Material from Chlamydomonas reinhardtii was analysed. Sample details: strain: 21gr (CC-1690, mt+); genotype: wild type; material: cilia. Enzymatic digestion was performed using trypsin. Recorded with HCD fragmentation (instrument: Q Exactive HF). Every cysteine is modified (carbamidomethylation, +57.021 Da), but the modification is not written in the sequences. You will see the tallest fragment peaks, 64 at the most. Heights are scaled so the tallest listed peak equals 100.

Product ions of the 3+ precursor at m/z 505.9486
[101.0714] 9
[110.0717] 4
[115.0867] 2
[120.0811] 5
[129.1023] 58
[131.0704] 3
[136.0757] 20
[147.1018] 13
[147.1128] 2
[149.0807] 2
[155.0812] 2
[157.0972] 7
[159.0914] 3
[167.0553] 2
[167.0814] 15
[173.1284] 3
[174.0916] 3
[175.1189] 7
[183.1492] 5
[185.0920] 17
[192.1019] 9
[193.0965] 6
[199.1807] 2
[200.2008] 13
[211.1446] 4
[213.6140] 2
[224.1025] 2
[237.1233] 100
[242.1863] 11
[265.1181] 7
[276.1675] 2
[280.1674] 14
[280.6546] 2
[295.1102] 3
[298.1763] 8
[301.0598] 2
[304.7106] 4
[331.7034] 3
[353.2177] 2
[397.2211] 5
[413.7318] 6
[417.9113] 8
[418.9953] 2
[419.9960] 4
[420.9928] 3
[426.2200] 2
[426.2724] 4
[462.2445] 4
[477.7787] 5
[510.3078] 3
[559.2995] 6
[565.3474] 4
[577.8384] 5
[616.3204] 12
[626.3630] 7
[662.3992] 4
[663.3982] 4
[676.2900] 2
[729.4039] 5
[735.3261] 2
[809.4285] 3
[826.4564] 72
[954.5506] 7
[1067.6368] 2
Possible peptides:
  TYPSLKPLGPWTR, probability 99%
Modifications: none
Formula: C72H110N18O18
Precursor mass error: -0.4 ppm
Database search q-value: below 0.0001
Protein: Dynein-1-beta heavy chain, flagellar inner arm I1 complex (DHC10, Q9MBF8)
Protein's organism: Chlamydomonas reinhardtii
Observed mass: 1514.824 Da
Residues whose order the peaks leave open: T1-Y2
Identified fragments:
[101.0714] 9 "?"
[110.0717] 4 "?"
[115.0867] 2 "?"
[120.0811] 5 "?"
[129.1023] 58 "?"
[131.0704] 3 "?"
[136.0757] 20 "imm. Y"
[147.1018] 13 "?"
[147.1128] 2 "?"
[149.0807] 2 "?"
[155.0812] 2 "int. GP"
[157.0972] 7 "int. PS-CO"
[159.0914] 3 "imm. W"
[167.0553] 2 "?"
[167.0814] 15 "int. PS-H2O"
[173.1284] 3 "?"
[174.0916] 3 "?"
[175.1189] 7 "y1"
[183.1492] 5 "int. PL-CO"
[185.0920] 17 "int. PS"
[192.1019] 9 "?"
[193.0965] 6 "?"
[199.1807] 2 "?"
[200.2008] 13 "?"
[211.1446] 4 "int. PL"
[213.6140] 2 "?"
[224.1025] 2 "?"
[237.1233] 100 "a2"
[242.1863] 11 "int. LK"
[265.1181] 7 "b2"
[276.1675] 2 "y2"
[280.1674] 14 "int. PSL-H2O"
[280.6546] 2 "?"
[295.1102] 3 "?"
[298.1763] 8 "int. PSL"
[301.0598] 2 "?"
[304.7106] 4 "?"
[331.7034] 3 "?"
[353.2177] 2 "?"
[397.2211] 5 "?"
[413.7318] 6 "y7²⁺"
[417.9113] 8 "y11³⁺"
[418.9953] 2 "?"
[419.9960] 4 "?"
[420.9928] 3 "?"
[426.2200] 2 "?"
[426.2724] 4 "int. PSLK"
[462.2445] 4 "y3"
[477.7787] 5 "y8²⁺"
[510.3078] 3 "?"
[559.2995] 6 "y4"
[565.3474] 4 "?"
[577.8384] 5 "y10²⁺"
[616.3204] 12 "y5"
[626.3630] 7 "y11²⁺"
[662.3992] 4 "?"
[663.3982] 4 "?"
[676.2900] 2 "?"
[729.4039] 5 "y6"
[735.3261] 2 "?"
[809.4285] 3 "y7-NH3"
[826.4564] 72 "y7"
[954.5506] 7 "y8"
[1067.6368] 2 "y9"